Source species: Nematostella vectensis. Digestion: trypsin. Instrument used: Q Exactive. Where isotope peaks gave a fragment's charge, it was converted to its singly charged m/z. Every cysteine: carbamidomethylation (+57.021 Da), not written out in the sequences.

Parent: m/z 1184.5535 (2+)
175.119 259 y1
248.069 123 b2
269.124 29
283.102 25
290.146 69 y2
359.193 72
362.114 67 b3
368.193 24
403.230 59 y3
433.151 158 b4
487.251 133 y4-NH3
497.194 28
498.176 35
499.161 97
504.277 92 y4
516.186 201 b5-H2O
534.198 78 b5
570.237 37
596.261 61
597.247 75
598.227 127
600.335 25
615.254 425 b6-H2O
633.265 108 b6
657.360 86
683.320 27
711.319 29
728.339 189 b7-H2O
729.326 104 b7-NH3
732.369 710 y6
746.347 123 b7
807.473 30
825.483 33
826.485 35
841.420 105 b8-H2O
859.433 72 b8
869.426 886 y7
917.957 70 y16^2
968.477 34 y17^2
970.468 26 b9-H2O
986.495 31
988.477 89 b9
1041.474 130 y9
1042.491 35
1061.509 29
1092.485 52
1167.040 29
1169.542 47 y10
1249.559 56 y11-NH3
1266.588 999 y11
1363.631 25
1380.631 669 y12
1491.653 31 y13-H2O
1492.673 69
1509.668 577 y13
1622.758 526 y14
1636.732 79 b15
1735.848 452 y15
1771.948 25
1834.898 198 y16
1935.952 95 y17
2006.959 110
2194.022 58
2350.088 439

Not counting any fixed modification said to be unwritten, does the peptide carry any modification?
No reportable modification.

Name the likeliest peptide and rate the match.
SCNATVLLENPQGDHPMTLDR, 99%

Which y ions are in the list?
y1, y2, y3, y4, y6, y7, y9, y10, y11, y12, y13, y14, y15, y16 and y17.

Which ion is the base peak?
Ion y11 is the peak at m/z 1266.588: the last 11 residues (PQGDHPMTLDR), charge 1+.

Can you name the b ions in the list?
b2, b3, b4, b5, b6, b7, b8, b9 and b15.